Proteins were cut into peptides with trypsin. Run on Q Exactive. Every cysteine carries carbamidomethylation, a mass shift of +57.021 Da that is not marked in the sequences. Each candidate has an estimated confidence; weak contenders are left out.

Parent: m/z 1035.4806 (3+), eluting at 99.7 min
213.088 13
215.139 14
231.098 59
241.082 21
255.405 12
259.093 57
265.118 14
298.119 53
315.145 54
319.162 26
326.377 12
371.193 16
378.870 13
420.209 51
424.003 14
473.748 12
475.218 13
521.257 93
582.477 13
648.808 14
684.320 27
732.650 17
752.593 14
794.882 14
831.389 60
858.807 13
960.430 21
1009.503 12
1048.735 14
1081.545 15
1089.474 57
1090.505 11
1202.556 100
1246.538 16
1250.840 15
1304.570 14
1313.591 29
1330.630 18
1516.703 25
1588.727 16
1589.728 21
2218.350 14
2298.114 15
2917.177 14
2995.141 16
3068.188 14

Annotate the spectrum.
internal TL (215.139); a2 (231.098); b2-H2O (241.082); b2 (259.093); internal YT (265.118); internal QW (315.145); y3 (319.162); internal QLE (371.193); y4 (420.209); internal PTFE (475.218); y5 (521.257); y6 (684.320); y7 (831.389); y8 (960.430); y9 (1089.474); y10 (1202.556); b10 (1246.538); y11-NH3 (1313.591); y12 (1516.703); b13 (1588.727); b13 13C (1589.728)

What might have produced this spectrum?
EEPMERPTFETLQWQLEEFYTTDGK (99%)